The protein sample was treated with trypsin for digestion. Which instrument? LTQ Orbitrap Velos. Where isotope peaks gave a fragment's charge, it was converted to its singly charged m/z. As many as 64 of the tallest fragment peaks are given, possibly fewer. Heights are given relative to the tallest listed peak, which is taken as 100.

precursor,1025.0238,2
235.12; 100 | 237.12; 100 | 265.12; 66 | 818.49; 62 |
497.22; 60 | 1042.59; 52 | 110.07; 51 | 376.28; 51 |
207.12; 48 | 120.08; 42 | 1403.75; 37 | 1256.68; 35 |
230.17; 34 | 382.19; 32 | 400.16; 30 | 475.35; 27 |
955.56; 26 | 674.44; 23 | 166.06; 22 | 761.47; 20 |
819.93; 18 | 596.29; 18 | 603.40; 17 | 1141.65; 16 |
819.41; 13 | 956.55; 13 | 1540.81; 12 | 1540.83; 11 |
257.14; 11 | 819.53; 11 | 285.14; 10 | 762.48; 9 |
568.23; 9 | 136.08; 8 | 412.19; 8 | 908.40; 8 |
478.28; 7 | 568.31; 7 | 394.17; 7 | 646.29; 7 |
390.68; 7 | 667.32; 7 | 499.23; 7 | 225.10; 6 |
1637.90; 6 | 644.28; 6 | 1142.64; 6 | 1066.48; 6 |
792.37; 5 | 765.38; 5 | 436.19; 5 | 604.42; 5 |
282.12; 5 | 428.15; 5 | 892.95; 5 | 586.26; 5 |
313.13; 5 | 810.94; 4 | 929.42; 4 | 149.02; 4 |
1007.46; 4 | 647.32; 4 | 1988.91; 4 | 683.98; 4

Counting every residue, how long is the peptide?
Length: 16 residues.

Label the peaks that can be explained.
{"y1": 376.28, "y2": 475.35, "y3": 603.40, "y4": 674.44, "y5": 761.47, "y6": 818.49, "y7": 955.56, "y8": 1042.59, "y9": 1141.65, "y10": 1256.68, "y11": 1403.75, "y12": 1540.81, "b2": 265.12, "b3": 412.19, "b5": 646.29, "b7": 908.40, "b8": 1007.46, "b3-H2O": 394.17, "a2": 237.12, "int(PH-CO)": 207.12, "int(SH)": 225.10, "int(PH)": 235.12, "int(HF-CO)": 257.14, "int(SHG)": 282.12, "int(HF)": 285.14, "int(FPH)": 382.19, "int(HFD)": 400.16, "int(PHFD)": 497.22, "int(HFDV)": 499.23, "int(PHFDV)": 596.29, "imm(H)": 110.07, "imm(F)": 120.08, "imm(Y)": 136.08, "whole tag": 230.17}

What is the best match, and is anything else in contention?
TYFPHFDVSHGSAQVK[TMT6plex] (99%)

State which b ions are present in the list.
b2, b3, b5, b7 and b8.

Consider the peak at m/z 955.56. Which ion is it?
That's y7 at m/z 955.56, in other words the last 7 residues (HGSAQVK), charge 1+.

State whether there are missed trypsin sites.
No, none.

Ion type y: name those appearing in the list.
y1, y2, y3, y4, y5, y6, y7, y8, y9, y10, y11 and y12.